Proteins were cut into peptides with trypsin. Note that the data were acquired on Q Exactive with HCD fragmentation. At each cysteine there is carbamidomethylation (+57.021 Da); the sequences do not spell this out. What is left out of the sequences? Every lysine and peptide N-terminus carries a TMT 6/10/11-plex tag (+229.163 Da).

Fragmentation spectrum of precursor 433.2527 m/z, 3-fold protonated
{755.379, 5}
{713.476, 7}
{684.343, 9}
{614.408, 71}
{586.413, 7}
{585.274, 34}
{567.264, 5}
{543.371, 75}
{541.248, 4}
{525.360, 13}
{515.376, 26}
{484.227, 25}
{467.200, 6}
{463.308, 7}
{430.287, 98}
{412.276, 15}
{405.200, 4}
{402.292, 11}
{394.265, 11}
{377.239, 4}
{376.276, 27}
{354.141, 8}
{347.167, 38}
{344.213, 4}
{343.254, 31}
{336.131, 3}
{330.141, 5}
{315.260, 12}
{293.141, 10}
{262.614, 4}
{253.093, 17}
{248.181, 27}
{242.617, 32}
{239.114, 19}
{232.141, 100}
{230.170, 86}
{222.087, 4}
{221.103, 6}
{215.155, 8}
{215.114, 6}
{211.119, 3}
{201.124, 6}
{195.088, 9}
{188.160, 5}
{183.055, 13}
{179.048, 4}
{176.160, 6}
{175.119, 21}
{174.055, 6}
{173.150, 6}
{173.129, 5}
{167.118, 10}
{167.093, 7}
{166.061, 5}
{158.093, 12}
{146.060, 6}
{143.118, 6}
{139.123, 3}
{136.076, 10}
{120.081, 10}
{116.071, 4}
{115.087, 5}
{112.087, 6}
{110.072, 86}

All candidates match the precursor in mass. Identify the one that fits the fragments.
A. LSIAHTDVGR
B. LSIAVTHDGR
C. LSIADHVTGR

Answer: B

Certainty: 0.99
Matched peaks:
m/z 110.072: imm(H)
m/z 112.087: imm(R-NH3)
m/z 158.093: y1-NH3
m/z 173.129: int SI-CO
m/z 175.119: y1
m/z 201.124: int SI
m/z 211.119: int TH-CO
m/z 215.114: y2-NH3
m/z 221.103: int TH-H2O
m/z 230.170: intact tag
m/z 232.141: y2
m/z 239.114: int TH
m/z 242.617: y4 2+
m/z 253.093: int HD
m/z 293.141: y5 2+
m/z 315.260: a1
m/z 330.141: y3-NH3
m/z 336.131: int THD-H2O
m/z 343.254: b1
m/z 347.167: y3
m/z 354.141: int THD
m/z 402.292: a2
m/z 412.276: b2-H2O
m/z 430.287: b2
m/z 467.200: y4-NH3
m/z 484.227: y4
m/z 515.376: a3
m/z 525.360: b3-H2O
m/z 543.371: b3
m/z 567.264: y5-H2O
m/z 585.274: y5
m/z 586.413: a4
m/z 614.408: b4
m/z 684.343: y6
m/z 713.476: b5
m/z 755.379: y7